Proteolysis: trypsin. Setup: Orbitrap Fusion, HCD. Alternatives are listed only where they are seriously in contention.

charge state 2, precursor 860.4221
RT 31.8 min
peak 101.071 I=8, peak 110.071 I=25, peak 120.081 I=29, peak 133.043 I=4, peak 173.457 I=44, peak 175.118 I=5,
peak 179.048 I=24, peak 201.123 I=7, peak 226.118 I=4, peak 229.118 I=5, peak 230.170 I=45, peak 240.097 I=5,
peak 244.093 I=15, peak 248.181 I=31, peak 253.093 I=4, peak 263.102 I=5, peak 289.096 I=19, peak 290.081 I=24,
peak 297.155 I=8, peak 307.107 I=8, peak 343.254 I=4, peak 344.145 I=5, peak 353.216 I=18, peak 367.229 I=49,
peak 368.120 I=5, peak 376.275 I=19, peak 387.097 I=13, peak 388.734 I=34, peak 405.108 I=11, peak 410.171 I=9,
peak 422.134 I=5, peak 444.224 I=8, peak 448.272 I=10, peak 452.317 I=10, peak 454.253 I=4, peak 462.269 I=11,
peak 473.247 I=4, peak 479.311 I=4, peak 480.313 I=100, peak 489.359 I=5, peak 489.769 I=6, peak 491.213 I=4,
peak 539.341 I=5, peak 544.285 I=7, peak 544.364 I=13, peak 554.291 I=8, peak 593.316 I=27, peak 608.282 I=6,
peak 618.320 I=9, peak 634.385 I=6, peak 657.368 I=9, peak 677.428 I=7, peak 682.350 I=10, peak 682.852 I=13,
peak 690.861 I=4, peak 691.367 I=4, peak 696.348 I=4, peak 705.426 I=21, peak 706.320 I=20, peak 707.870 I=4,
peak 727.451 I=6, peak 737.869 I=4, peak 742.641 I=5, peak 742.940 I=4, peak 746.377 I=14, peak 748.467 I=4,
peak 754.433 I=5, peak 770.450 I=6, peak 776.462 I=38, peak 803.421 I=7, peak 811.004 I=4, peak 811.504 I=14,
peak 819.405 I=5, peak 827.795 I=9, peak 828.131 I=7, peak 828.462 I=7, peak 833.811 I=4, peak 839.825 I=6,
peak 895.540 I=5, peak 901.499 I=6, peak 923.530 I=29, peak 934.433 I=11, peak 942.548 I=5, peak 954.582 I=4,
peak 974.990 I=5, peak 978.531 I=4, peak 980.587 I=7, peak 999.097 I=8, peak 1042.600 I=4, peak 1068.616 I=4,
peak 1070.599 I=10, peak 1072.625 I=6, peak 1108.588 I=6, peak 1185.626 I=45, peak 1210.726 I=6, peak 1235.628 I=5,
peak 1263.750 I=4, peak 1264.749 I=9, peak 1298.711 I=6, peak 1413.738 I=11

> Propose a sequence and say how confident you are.
(+229.16)-HIPGAAFFDIDQC(+57.02) - very strong, 99%

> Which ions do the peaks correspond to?
y1 179.048, y2 307.107, y3 422.134, b1 367.229, b2 480.313, b4 634.385, b5 705.426, b6 776.462, b6(2+) 388.734, b7 923.530, b7(2+) 462.269, b8 1070.599, b9 1185.626, b9(2+) 593.316, b10 1298.711, b11 1413.738, y2-H2O 289.096, y2-NH3 290.081, y3-NH3 405.108, a2 452.317, a5 677.428, a6 748.467, a7 895.540, a8 1042.600, DI-CO internal 201.123, PGA internal 226.118, DI internal 229.118, DQ internal 244.093, FD internal 263.102, PGAA internal 297.155, DID internal 344.145, FFD internal 410.171, PGAAF internal 444.224, FDID internal 491.213, Q immonium 101.071, H immonium 110.071, F immonium 120.081, C(cam) immonium 133.043, whole tag 230.170

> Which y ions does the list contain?
y1, y2 and y3.

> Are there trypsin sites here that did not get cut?
Missed cleavages: none.

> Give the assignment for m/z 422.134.
m/z 422.134 is due to y3, that is, the last 3 residues (DQC), charge 1+.